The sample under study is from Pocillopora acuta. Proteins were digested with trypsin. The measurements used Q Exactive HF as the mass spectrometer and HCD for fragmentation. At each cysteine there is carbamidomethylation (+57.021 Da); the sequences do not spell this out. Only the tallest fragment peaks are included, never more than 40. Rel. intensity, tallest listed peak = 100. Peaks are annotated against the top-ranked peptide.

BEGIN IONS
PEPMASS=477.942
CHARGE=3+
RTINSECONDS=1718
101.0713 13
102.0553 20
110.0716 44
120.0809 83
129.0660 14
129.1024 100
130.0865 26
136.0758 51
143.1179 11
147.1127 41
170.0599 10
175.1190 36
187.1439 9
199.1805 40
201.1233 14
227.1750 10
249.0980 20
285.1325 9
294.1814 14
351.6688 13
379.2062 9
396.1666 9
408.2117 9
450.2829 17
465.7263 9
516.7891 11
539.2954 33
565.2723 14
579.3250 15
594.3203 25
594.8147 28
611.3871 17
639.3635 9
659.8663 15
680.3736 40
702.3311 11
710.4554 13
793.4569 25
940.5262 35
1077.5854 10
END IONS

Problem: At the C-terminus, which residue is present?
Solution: The residue is arginine (R).

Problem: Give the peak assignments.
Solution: 175.1190 y_1; 450.2829 y_3; 579.3250 y_4; 680.3736 y_5; 793.4569 y_6; 940.5262 y_7; 1077.5854 y_8; 539.2954 y_8++; 659.8663 y_10++; 227.1750 b_2; 639.3635 b_5; 594.3203 y_9-H2O++; 594.8147 y_9-NH3++; 199.1805 a_2; 285.1325 internal HF; 379.2062 internal LQH; 101.0713 Q immonium; 102.0553 E immonium; 110.0716 H immonium; 120.0809 F immonium

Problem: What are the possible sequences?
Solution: LLQHFITEFKR (99%)

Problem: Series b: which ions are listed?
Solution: b2 and b5.

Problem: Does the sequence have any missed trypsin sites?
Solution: 1 found, after K10.

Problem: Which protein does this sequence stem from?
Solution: Stress-70 protein, mitochondrial (pdam_00002141, A0A3M6U177, Pocillopora damicornis), residues 315 to 325 (shared; other genes: 1).